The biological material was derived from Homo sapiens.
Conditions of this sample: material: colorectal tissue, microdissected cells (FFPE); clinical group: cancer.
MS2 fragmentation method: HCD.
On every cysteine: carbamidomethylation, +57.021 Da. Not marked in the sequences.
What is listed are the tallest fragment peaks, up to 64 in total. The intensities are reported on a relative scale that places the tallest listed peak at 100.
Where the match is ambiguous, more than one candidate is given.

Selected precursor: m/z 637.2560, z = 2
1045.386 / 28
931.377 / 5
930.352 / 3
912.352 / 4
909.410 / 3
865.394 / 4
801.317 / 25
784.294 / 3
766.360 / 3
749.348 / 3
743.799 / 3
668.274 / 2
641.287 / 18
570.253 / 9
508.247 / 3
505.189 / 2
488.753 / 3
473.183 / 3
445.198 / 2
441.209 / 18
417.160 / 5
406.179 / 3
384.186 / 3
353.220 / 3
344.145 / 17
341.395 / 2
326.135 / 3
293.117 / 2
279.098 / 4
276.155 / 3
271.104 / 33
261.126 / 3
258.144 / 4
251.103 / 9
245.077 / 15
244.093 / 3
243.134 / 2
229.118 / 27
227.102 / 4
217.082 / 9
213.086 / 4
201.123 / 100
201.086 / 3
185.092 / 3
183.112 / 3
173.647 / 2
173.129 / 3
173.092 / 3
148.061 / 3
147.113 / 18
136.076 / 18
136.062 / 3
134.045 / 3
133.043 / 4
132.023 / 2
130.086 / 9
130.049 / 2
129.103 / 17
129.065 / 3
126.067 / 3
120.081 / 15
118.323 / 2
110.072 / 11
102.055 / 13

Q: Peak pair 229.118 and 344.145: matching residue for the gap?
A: The gap is 115.027, which matches aspartate (D), residue mass 115.027.

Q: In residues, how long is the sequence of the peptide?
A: 11 residues long.

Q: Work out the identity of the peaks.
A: 201.123 a2, 271.104 y2, 1045.386 y9, 229.118 b2, 801.317 y7, 641.287 y6, 441.209 y4, 344.145 b3, 245.077 internal-DE, 102.055 E immonium, 110.072 H immonium, 570.253 y5, 217.082 internal-DE-CO, 912.352 y8-H2O, 133.043 C(cam) immonium, 930.352 y8, 326.135 b3-H2O, 173.092 internal-AE-CO, 384.186 y3, 201.086 internal-AE, 134.045 y1, 473.183 b4

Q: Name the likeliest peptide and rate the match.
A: DLDECAEGLHD
ID confidence: very strong

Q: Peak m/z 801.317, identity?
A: The peak at m/z 801.317 belongs to y7, i.e. the last 7 residues (CAEGLHD), charge 1+.